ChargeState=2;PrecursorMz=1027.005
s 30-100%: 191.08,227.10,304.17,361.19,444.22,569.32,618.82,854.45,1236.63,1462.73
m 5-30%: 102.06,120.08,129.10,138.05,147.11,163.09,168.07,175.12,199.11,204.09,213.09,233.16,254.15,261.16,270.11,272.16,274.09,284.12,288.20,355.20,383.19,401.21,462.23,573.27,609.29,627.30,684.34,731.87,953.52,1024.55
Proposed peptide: [Carbamyl]-FLGTEPEPDAVGLDSGHIR
Conf.: firm
Could also be: none close
Calculated mass: 2051.9912 Da
Explained intensity: 84%
Protein's organism: Homo sapiens
Order not fixed by the main ion series: P6-E7, P8-D9, G12-L13, S15-H17
Assignments: 175.12 = y1; 288.20 = y2; 569.32 = y5; 684.34 = y6; 854.45 = y8; 953.52 = y9; 1024.55 = y10; 1236.63 = y12; 618.82 = y12++; 1462.73 = y14; 731.87 = y14++; 191.08 = b1; 304.17 = b2; 361.19 = b3; 462.23 = b4; 444.22 = b4-H2O; 573.27 = b5-H2O; 163.09 = a1; 199.11 = int EP-CO; 213.09 = int PD; 227.10 = int EP; 254.15 = int LGT-H2O; 272.16 = int LGT; 284.12 = int PDA; 383.19 = int PDAV; 609.29 = int PEPDAV; 102.06 = Imm-E; 120.08 = Imm-F

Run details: The sample was taken from Homo sapiens. Sample details: material: liver tissue; method: LC-MS/MS, Q Exactive HF. The digestion used trypsin. Peptide fragmentation: HCD.